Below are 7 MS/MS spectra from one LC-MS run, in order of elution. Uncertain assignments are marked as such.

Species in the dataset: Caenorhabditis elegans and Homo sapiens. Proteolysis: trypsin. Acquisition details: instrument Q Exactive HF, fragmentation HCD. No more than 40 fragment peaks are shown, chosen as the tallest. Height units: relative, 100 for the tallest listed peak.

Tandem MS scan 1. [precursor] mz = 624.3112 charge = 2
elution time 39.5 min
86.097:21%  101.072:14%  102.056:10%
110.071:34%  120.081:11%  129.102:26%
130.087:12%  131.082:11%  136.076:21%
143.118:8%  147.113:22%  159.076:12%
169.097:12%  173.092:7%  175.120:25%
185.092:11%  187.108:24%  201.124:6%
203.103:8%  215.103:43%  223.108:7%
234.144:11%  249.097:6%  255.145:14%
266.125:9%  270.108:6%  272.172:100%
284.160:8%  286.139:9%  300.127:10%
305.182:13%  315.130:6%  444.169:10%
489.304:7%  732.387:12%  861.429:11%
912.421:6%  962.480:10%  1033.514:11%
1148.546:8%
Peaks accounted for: 215.103: b(2) | 129.102: y(1)-H2O | 187.108: a(2) | 147.113: y(1) | 86.097: L/I immonium | 101.072: Q immonium | 305.182: y(3) | 130.087: y(1)-NH3 | 732.387: y(7) | 234.144: y(2) | 861.429: y(8) | 1033.514: y(10) | 962.480: y(9) | 102.056: E immonium | 286.139: b(3) | 1148.546: y(11) | 489.304: y(5) | 315.130: internal N[Deamidated]QA
Candidate: VDATEN[Deamidated]QALASK
Confidence: moderate, 70%
Other possibilities: VDATENQ[Deamidated]ALASK (very low, 25%)
The peaks do not settle the modification site.
Organism: Caenorhabditis elegans

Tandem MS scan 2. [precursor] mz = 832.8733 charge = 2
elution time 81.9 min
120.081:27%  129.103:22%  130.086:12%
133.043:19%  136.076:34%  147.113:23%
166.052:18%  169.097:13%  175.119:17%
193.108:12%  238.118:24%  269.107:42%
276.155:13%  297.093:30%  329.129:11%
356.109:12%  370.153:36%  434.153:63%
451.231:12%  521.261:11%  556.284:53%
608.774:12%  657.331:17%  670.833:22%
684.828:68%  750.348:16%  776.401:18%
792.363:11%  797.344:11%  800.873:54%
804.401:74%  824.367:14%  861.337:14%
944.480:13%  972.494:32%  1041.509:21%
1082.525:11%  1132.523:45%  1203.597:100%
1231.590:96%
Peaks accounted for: 1203.597: a(11) | 1231.590: b(11) | 804.401: b(7) | 684.828: b(12)²⁺ | 434.153: y(3) | 800.873: prec-CH4SO²⁺ | 556.284: b(5) | 1132.523: b(10) | 269.107: internal HM | 370.153: y(3)-CH4SO | 972.494: b(9) | 297.093: y(2) | 120.081: F immonium | 133.043: C(cam) immonium | 166.052: y(1) | 776.401: a(7) | 657.331: b(6) | 750.348: b(13)²⁺ | 861.337: y(7) | 169.097: internal PA | 451.231: b(8)²⁺ | 797.344: y(7)-CH4SO | 329.129: internal PAC[Carbamidomethyl]
Candidate: RANVDTFPAC[Carbamidomethyl]VHMM[Oxidation]
Confidence: high, 90%
Other possibilities: RANVDTFPAC[Carbamidomethyl]VHM[Oxidation]M (very low, 5%)
The peaks do not settle the modification site.
Calculated mass: 1663.7269 Da | Error: +3.1 ppm | Cleavages seen: 9 of 13 | Organism: Caenorhabditis elegans

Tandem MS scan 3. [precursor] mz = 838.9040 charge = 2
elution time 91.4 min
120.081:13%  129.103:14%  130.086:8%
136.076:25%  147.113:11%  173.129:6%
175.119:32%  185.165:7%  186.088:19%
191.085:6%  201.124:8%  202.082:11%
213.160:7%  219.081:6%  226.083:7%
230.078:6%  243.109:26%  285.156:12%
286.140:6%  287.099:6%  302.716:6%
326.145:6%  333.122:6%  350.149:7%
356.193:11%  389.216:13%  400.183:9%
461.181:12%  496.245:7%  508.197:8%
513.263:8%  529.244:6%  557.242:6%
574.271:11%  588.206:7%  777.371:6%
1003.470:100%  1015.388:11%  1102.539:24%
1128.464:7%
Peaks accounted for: 1003.470: y(9) | 175.119: y(1) | 243.109: internal NQ | 1102.539: y(10) | 389.216: y(3) | 461.181: b(4) | 574.271: b(5) | 356.193: internal NQL | 213.160: internal LV | 185.165: internal LV-CO | 191.085: a(2) | 219.081: b(2) | 333.122: b(3) | 286.140: internal ADV | 777.371: y(7) | 557.242: b(5)-NH3
Candidate: SMNQLVPETTADVDR picked at isotope +1
Confidence: very high, 99%
Calculated mass: 1674.7883 Da | Cleavages seen: 8 of 14 | Organism: Caenorhabditis elegans

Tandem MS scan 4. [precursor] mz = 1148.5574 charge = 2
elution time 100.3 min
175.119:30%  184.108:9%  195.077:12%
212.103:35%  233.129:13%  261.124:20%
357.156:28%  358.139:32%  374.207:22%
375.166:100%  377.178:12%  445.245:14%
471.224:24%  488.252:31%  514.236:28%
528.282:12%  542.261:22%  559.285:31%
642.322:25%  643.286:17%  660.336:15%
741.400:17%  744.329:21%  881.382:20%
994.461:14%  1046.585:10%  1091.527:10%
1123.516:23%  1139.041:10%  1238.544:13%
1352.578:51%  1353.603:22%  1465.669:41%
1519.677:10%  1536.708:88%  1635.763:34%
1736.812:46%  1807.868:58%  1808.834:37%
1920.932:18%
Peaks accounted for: 375.166: b(3) | 1536.708: y(13) | 1807.868: y(16) | 1352.578: y(11) | 1736.812: y(15) | 1465.669: y(12) | 212.103: b(2) | 1635.763: y(14) | 358.139: b(3)-NH3 | 488.252: b(4) | 559.285: b(5) | 175.119: y(1) | 514.236: y(4) | 357.156: b(3)-H2O | 642.322: b(6)-H2O | 471.224: b(4)-NH3 | 1123.516: y(9) | 374.207: internal PYL | 542.261: b(5)-NH3 | 744.329: y(6) | 881.382: y(7) | 261.124: internal PY | 1920.932: y(17) | 643.286: y(5) | 741.400: b(7)-H2O | 660.336: b(6) | 445.245: internal PYLA | 994.461: y(8) | 233.129: internal PY-CO | 1238.544: y(10) | 377.178: y(3) | 195.077: b(2)-NH3 | 1139.041: prec-H2O²⁺ | 1519.677: y(13)-NH3 | 184.108: a(2)
Candidate: NPYLATVAINDELHTEHSDR picked at isotope +1
Confidence: very high, 99%
Calculated mass: 2294.0927 Da | Cleavages seen: 17 of 19 | Organism: Caenorhabditis elegans

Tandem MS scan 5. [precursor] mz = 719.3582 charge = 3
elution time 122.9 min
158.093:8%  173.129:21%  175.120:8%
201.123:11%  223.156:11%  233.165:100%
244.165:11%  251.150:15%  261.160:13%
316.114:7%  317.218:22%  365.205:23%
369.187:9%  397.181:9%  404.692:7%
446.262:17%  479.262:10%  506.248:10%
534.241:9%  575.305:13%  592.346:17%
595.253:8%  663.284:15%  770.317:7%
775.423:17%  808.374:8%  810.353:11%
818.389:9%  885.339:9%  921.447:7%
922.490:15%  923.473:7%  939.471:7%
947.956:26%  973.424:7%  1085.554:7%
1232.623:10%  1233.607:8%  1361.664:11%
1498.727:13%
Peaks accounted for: 233.165: a(2) | 947.956: y(16)²⁺ | 317.218: y(3) | 173.129: internal SI-CO | 775.423: y(7) | 446.262: y(4) | 922.490: y(8) | 575.305: y(5) | 261.160: b(2) | 1498.727: y(12) | 1361.664: y(11) | 201.123: internal SI | 1232.623: y(10) | 397.181: internal GTTH | 818.389: y(13)²⁺ | 1085.554: y(9) | 316.114: internal EEG
Candidate: FIGTTHHEFYFSIEEGIK picked at isotope +1
Confidence: very high, 99%
Calculated mass: 2154.0422 Da | Cleavages seen: 11 of 17 | Organism: Caenorhabditis elegans

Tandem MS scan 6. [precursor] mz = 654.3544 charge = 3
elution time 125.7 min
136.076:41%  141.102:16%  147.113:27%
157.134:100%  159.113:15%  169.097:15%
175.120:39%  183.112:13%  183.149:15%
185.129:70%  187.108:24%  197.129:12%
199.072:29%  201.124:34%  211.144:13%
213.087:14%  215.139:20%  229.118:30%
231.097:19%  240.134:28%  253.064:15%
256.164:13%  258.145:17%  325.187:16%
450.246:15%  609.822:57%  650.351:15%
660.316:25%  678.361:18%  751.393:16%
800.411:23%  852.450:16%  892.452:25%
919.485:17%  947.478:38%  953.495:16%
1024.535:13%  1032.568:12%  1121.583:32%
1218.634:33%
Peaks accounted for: 157.134: a(2) | 185.129: b(2) | 609.822: y(11)²⁺ | 1218.634: y(11) | 1121.583: y(10) | 240.134: internal ASV-H2O | 147.113: y(1) | 187.108: internal SV | 919.485: b(10)-NH3 | 258.145: internal ASV | 325.187: b(4)-H2O | 852.450: y(7) | 751.393: y(6) | 141.102: internal PA-CO | 953.495: y(8) | 159.113: internal SV-CO | 169.097: internal PA | 650.351: y(5) | 256.164: b(3) | 1024.535: y(9)
Candidate: ALASVVSNPPATTTFDQLK picked at isotope +1
Confidence: very high, 99%
Calculated mass: 1959.0313 Da | Cleavages seen: 10 of 18 | Organism: Caenorhabditis elegans

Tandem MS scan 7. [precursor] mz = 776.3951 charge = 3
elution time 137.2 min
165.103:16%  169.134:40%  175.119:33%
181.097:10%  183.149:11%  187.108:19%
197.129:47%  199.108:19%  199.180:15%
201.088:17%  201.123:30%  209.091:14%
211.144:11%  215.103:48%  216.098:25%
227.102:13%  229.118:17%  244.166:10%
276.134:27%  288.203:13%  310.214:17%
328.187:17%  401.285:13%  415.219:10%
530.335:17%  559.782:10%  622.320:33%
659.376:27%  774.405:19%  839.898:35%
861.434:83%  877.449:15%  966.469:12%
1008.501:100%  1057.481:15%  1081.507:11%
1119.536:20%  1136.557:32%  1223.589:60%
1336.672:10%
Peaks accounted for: 839.898: y(15)²⁺ | 622.320: y(5) | 199.108: a(2) | 209.091: b(2)-H2O | 227.102: b(2) | 966.469: y(9) | 1081.507: y(10)
Candidate: EPIPVIPTVHYN[Deamidated]MGGVPTNYK
Confidence: moderate, 75%